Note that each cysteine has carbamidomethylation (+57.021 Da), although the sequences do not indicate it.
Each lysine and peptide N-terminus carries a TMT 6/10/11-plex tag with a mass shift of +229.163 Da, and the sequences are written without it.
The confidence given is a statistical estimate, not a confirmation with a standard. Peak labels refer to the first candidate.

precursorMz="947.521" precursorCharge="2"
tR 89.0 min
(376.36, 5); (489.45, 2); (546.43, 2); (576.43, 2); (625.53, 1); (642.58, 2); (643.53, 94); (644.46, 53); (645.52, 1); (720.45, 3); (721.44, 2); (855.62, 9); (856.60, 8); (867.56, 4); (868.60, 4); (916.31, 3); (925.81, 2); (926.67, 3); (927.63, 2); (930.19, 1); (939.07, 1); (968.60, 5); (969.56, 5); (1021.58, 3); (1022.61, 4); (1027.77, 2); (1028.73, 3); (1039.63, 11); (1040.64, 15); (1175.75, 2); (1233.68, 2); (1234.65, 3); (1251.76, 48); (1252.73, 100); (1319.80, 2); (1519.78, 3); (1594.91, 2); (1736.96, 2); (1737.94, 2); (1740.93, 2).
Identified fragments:
- y1 +K, 376.36
- y2 +L, 489.45
- y3 +G, 546.43
- y4 +P, 643.53
- y6 +PD, 855.62
- y7 +A, 926.67
- y8 +T, 1027.77
- b4, 576.43
- b6 +GS, 720.45
- b7 +F, 867.56
- b8 +T, 968.60
- b9 +A, 1039.63
- b11 +PD, 1251.76
- y4-H2O, 625.53
- b9-H2O, 1021.58
- b9-NH3, 1022.61
- b11-H2O, 1233.68
- b11-NH3, 1234.65
- b6 isotope, 721.44
Candidate peptides:
1) ASSTGSFTAPDPGLK - very high, 99%
Chemical formula: C78[13C]8H138N18[15N]2O27; Theoretical neutral mass: 1893.0249 Da; Intensity explained: 49%; Cleavages seen: 9 of 14; Protein match: SURP and G-patch domain-containing protein 1 (SUGP1, Q8IWZ8); Order taken from the database: A1-T4, G5-S6, P10-D11

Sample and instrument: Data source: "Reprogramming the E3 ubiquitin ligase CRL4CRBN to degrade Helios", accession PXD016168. Sample source (organism): Homo sapiens. Sample details: run type: fraction series; strain: Jurkat; material: cells; health: T-cell acute lymphoblastic leukemia cell line; time: 4 hours; tmt channels: vehicle (DMSO) x3, ALV1 1 µM, ALV2 1 µM; fraction: 24. The peptides come from proteins digested with trypsin. Spectra from Orbitrap Fusion Lumos, fragmentation method CID. Low-resolution MS/MS; allow 0.5 m/z on fragment masses.